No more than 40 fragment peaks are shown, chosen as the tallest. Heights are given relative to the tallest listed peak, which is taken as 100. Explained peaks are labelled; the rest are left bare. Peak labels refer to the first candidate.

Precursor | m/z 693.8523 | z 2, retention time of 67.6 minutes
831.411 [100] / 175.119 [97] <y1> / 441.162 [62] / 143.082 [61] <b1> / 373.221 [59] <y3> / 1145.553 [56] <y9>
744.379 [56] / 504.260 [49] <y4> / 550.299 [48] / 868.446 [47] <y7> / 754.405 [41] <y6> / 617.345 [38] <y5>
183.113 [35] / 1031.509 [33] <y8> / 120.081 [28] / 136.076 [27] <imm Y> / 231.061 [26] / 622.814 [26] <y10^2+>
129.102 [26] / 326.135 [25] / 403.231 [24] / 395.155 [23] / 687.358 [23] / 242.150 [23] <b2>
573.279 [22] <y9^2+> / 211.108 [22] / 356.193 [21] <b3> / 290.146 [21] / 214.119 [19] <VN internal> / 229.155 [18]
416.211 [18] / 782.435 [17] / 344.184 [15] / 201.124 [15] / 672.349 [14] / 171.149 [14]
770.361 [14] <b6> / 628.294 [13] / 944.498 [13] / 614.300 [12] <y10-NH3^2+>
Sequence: (carb)-VVNYNHLMPTR
Certainty: 90%
Next best: n/a
Backbone bonds with an ion: 9 of 10 | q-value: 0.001

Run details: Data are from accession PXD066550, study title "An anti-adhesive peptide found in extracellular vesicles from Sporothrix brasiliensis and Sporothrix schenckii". In terms of species, the sample is from Sporothrix sp. Digestion protease: trypsin. Fragmentation: HCD; instrument: Orbitrap Exploris 480.